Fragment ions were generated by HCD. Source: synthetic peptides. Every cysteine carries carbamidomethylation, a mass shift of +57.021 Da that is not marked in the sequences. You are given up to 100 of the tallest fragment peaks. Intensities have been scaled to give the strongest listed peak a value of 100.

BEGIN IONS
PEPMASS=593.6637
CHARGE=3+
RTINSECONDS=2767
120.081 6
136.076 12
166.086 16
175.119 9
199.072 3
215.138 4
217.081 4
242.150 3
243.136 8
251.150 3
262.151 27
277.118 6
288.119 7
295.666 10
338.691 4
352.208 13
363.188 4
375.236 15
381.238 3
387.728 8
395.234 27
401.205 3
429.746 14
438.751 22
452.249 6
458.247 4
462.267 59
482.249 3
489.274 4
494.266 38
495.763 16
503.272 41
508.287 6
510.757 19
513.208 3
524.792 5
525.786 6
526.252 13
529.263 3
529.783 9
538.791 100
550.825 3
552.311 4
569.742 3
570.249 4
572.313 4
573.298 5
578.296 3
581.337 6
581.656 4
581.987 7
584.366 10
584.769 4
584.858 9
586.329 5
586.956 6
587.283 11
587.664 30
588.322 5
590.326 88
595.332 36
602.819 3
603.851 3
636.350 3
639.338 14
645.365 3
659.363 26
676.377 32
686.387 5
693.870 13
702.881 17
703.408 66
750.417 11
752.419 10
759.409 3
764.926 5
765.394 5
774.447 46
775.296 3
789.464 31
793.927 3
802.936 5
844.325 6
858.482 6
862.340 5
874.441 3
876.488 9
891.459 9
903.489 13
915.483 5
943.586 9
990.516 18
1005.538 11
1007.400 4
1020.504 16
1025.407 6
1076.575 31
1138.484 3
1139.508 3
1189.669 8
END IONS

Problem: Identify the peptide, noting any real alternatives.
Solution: LHGLSPALSEAIQSISR
Posterior probability: 99%

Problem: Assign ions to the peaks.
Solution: b11^2+ (538.791) | y5 (590.326) | y6 (703.408) | y4 (462.267) | y7 (774.447) | b10^2+ (503.272) | b10-H2O^2+ (494.266) | b12^2+ (595.332) | b7 (676.377) | b8 (789.464) | b11 (1076.575) | parent-H2O^3+ (587.664) | y2 (262.151) | b8^2+ (395.234) | b13^2+ (659.363) | b9^2+ (438.751) | y9 (990.516) | b14^2+ (702.881) | y9^2+ (495.763) | y3 (375.236) | b9-H2O^2+ (429.746) | y6^2+ (352.208) | y8 (903.489) | b14-H2O^2+ (693.870) | b10 (1005.538) | b15-H2O^2+ (750.417) | y5^2+ (295.666) | b11-H2O^2+ (529.783) | b9 (876.488) | y1 (175.119) | y7^2+ (387.728) | b12 (1189.669) | internal-SEA (288.119) | b9-H2O (858.482) | y8^2+ (452.249) | b5 (508.287) | y6-NH3 (686.387) | b16^2+ (802.936) | y5-NH3 (573.298) | b12-H2O^2+ (586.329) | y15^2+ (764.926) | internal-SE (217.081) | b7^2+ (338.691) | y10^2+ (552.311) | y5-H2O (572.313) | internal-IQ (242.150) | y12^2+ (636.350) | b2 (251.150) | internal-SE-H2O (199.072) | b16-H2O^2+ (793.927) | internal-ALSE (401.205)

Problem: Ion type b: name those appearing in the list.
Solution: b2, b5, b7, b8, b9, b10, b11, b12, b13, b14 and b16.